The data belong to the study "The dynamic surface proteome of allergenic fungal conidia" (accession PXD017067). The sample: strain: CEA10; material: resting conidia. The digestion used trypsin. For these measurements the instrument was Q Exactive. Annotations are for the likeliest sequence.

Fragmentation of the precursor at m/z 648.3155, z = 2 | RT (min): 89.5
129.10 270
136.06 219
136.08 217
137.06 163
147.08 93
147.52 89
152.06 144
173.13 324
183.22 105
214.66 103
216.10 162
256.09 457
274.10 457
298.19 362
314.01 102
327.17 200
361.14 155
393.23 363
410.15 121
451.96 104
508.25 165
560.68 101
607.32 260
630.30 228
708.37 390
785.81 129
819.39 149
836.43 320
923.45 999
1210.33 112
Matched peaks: 216.10 is internal SQ, 256.09 is b3-H2O, 274.10 is b3, 393.23 is y3, 508.25 is y4, 607.32 is y5, 708.37 is y6, 819.39 is y7-NH3, 836.43 is y7, 923.45 is y8
Suggested sequence: GDTVSQTVDAFR 0.99
Formula: C54H86N16O21
Theoretical neutral mass: 1294.6153 Da
Mass error: +0.9 ppm
Explained intensity: 53%
Cleavages seen: 7 of 11
From protein: Probable glucan 1,3-beta-glucosidase A (exgA, Q4WK60)
Protein positions: 179-190
Observed mass: 1294.616 Da
Peptide ends: one end was not made by the enzyme